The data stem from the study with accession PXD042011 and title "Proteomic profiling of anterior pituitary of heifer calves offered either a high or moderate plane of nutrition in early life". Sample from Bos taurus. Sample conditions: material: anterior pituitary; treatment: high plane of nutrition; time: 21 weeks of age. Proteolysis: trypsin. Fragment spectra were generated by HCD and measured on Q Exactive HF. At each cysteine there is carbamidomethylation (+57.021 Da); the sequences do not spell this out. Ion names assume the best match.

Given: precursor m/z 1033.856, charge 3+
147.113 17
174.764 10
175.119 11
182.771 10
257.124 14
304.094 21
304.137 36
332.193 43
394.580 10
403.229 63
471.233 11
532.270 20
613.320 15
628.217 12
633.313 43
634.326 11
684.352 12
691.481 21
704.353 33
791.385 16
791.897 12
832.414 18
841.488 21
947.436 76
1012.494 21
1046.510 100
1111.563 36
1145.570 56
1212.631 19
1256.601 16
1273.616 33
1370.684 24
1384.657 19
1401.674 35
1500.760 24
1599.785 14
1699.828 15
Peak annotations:
m/z 147.11: y1
m/z 257.12: internal QQ
m/z 332.19: y3
m/z 403.23: y4
m/z 471.23: b9(2+)
m/z 532.27: y5
m/z 613.32: b6
m/z 633.31: y6
m/z 684.35: b7
m/z 704.35: y7
m/z 791.39: b17-H2O(2+)
m/z 791.90: b17-NH3(2+)
m/z 832.41: y8
m/z 947.44: y9
m/z 1012.49: b10
m/z 1046.51: y10
m/z 1111.56: b11
m/z 1145.57: y11
m/z 1212.63: b12
m/z 1256.60: y12-NH3
m/z 1273.62: y12
m/z 1370.68: b14
m/z 1384.66: y13-NH3
m/z 1401.67: y13
m/z 1500.76: y14
m/z 1599.79: b17
Peptide matches:
#1 KQVEGAAQEAVTSAGTAVQQVVDQATEAGQK (0.99)
Mods: none
Molecular formula: C128H215N39O50
Share of listed intensity explained: 81%
Protein's organism: Bos taurus
Observed mass: 3098.546 Da
Stretches of unproven order: K1-A6, Q8-E9, S13-A14, G15-A17, G29-Q30